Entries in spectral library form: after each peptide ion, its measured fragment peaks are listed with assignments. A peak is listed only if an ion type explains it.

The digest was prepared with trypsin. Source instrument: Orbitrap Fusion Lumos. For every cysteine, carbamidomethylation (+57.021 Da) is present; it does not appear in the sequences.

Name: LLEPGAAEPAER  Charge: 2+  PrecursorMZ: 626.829
155.080	5	int PG
175.119	9	y1+
199.180	28	a2+
226.116	4	int PGA
227.175	21	b2+
297.155	2	int PGAA
356.216	2	b3+
472.249	22	y4+
601.290	11	y5+
672.332	15	y6+
743.361	8	y7+
800.386	23	y8+
897.440	100	y9+
1026.479	10	y10+
Assignment confidence: high

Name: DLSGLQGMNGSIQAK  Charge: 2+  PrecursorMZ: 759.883
101.070	9	immonium Q
129.102	10	y1-H2O+
130.086	6	y1-NH3+
147.113	14	y1+
201.123	67	a2+
218.150	19	y2+
229.118	42	b2+
240.134	7	int LSG-H2O
242.150	9	int LQ
258.145	13	int LSG
298.140	7	b3-H2O+
316.150	9	b3+
328.198	12	y3-H2O+
329.181	17	y3-NH3+
346.208	25	y3+
355.161	40	b4-H2O+
373.171	30	b4+
386.204	6	int SGLQ
458.263	13	a5+
459.295	16	y4+
486.257	9	b5+
546.322	6	y5+
603.345	17	y6+
717.388	34	y7+
848.432	15	y8+
888.419	9	y9-NH3+
905.449	100	y9+
1015.499	24	y10-H2O+
1016.480	49	y10-NH3+
1033.511	36	y10+
1203.613	10	y12+
Assignment confidence: high